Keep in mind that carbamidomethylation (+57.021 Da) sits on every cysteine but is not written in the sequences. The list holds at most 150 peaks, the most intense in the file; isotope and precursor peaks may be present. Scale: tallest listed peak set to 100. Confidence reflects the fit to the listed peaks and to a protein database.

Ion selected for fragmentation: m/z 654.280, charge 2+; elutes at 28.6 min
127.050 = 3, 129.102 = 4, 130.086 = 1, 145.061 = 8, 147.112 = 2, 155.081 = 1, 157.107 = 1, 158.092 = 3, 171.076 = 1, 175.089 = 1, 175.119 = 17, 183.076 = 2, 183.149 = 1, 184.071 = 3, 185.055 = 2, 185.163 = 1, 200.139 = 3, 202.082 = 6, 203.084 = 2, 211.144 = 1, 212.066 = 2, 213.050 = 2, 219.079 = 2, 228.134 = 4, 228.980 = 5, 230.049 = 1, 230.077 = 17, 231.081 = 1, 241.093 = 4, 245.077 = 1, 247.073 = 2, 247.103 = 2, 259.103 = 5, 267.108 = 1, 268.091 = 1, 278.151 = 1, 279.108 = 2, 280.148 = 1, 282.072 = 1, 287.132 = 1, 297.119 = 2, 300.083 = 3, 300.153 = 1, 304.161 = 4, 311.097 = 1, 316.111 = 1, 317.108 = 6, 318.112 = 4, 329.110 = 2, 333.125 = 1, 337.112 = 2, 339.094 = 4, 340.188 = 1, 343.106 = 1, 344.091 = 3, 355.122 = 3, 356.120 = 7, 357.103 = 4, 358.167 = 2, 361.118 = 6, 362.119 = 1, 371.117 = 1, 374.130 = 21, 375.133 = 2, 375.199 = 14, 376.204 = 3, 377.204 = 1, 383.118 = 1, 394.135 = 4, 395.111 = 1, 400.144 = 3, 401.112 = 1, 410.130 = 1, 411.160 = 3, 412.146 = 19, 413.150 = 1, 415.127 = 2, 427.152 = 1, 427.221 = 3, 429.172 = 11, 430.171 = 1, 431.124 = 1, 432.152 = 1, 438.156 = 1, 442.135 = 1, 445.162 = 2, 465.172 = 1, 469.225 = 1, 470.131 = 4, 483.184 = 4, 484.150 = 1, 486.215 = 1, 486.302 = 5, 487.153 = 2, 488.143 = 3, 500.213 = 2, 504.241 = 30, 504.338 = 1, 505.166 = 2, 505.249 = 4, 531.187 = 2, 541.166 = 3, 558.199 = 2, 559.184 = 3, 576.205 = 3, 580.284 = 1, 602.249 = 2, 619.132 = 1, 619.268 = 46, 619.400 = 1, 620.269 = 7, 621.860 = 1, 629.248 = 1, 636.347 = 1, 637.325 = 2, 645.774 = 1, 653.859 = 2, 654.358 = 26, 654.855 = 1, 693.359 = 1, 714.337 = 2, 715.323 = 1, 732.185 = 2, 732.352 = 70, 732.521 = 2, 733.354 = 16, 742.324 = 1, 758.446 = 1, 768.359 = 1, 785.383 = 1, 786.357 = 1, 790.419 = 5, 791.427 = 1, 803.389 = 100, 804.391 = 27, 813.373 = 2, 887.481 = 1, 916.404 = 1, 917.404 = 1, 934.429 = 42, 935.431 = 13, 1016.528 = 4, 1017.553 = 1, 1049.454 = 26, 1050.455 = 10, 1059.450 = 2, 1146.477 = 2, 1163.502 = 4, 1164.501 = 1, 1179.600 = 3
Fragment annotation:
175.12  y1
304.16  y2
375.20  y3
504.24  y4
619.27  y5
732.35  y6
803.39  y7
934.43  y8
1049.45  y9
1163.50  y10
145.06  b2
259.10  b3
374.13  b4
505.17  b5
576.21  b6
157.11  y1-H2O
158.09  y1-NH3
287.13  y2-NH3
714.34  y6-H2O
715.32  y6-NH3
785.38  y7-H2O
786.36  y7-NH3
917.40  y8-NH3
1146.48  y10-NH3
127.05  b2-H2O
241.09  b3-H2O
356.12  b4-H2O
357.10  b4-NH3
488.14  b5-NH3
558.20  b6-H2O
559.18  b6-NH3
175.09  int(MA-CO)
184.07  int(SN-H2O)
202.08  int(SN)
203.08  int(MA)
219.08  int(DM-CO)
230.08  int(ND)
245.08  int(DE)
247.07  int(DM)
300.15  int(ALD)
317.11  int(SND)
318.11  int(DMA)
361.12  int(NDM)
432.15  int(NDMA)
231.08  int(ND) M+1
362.12  int(NDM) M+1
375.13  b4 M+1
376.20  y3 M+1
377.20  y3 M+2
505.25  y4 M+1
620.27  y5 M+1
733.35  y6 M+1
804.39  y7 M+1
935.43  y8 M+1
1050.46  y9 M+1
1164.50  y10 M+1
Peptide: GSNDMALDEAER [99%]
Modifications: none | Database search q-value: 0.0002

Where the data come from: The sample: organism: Metallosphaera javensis and Candidatus Micrarchaeota ARM-1; material: whole cells; treatment: co-culture with symbiont ARM-1. Enzymatic digestion was performed using trypsin. Spectra were acquired by HCD fragmentation; the instrument was Orbitrap Exploris 480.